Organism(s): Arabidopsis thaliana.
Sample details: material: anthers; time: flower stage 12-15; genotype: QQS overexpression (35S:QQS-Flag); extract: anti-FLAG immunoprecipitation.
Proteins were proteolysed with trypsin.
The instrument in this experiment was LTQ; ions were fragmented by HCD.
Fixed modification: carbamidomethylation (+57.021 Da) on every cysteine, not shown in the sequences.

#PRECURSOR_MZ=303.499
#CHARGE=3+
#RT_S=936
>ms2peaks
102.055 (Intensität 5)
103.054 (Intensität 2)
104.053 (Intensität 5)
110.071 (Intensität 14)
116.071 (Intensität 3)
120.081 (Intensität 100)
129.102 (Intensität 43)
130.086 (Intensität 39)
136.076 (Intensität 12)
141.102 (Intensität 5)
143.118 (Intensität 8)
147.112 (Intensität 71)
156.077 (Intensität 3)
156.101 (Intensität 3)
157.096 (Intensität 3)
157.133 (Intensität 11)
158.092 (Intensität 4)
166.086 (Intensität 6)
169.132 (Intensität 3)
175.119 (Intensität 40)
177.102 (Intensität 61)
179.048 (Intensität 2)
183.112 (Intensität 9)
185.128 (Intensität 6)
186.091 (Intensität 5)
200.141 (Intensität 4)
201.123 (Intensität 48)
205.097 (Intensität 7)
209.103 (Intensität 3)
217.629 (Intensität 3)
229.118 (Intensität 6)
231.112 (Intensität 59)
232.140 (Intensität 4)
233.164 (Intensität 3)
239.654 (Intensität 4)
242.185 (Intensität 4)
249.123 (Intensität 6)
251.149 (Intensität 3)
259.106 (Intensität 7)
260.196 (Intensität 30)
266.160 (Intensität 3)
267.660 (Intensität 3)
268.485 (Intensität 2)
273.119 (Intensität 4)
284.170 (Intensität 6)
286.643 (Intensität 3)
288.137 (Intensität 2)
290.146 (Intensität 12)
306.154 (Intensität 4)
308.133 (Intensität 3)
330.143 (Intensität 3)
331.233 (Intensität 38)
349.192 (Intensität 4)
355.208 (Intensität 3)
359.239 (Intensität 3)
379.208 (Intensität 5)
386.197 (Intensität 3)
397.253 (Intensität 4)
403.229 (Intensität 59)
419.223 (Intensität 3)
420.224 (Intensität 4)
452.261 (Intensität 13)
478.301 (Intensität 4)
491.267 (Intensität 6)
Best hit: DLDLPAHK - fairly confident
PTMs: none
Formula: C40H65N11O13
Bond coverage: 5 of 7
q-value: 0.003
Neutral mass: 907.475 Da
Residues whose order the peaks leave open: D1-L2, D3-L4
Fragment ions:
147.11  y1+
201.12  a2+
129.10  y1-H2O+
130.09  y1-NH3+
110.07  imm. H
452.26  y4+
229.12  b2+
284.17  y2+
306.15  internal-PAH
355.21  y3+
266.16  y2-H2O+